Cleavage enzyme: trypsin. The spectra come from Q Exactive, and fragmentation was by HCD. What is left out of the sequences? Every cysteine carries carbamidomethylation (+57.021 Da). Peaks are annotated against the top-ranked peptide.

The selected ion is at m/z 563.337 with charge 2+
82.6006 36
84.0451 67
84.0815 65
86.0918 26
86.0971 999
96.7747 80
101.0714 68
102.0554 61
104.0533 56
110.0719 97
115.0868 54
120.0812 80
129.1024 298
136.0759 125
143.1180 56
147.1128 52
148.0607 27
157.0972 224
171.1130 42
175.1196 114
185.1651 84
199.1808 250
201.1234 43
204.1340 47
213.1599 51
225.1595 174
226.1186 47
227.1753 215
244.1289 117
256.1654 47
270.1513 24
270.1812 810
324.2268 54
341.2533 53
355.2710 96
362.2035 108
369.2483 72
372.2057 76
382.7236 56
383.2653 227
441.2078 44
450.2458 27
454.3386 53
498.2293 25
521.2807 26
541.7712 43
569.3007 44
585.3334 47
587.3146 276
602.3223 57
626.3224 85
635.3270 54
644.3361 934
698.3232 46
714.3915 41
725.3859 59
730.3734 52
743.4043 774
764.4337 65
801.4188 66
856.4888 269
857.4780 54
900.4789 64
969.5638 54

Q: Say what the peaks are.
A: 147.1128 (y1), 204.1340 (y2), 362.2035 (y4), 587.3146 (y6), 644.3361 (y7), 743.4043 (y8), 372.2057 (y8++), 856.4888 (y9), 969.5638 (y10), 157.0972 (b2), 270.1812 (b3), 383.2653 (b4), 569.3007 (y6-H2O), 626.3224 (y7-H2O), 129.1024 (a2), 355.2710 (a4), 185.1651 (int. VL-CO), 199.1808 (int. LL-CO), 213.1599 (int. VL), 226.1186 (int. PQ), 227.1753 (int. LL), 441.2078 (int. PQGTG), 84.0451 (Imm-Q-NH3), 84.0815 (Imm-K-NH3), 86.0971 (Imm-L/I), 101.0714 (Imm-Q)

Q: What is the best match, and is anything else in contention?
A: GVLLVGPQGTGK
Assignment confidence: 0.99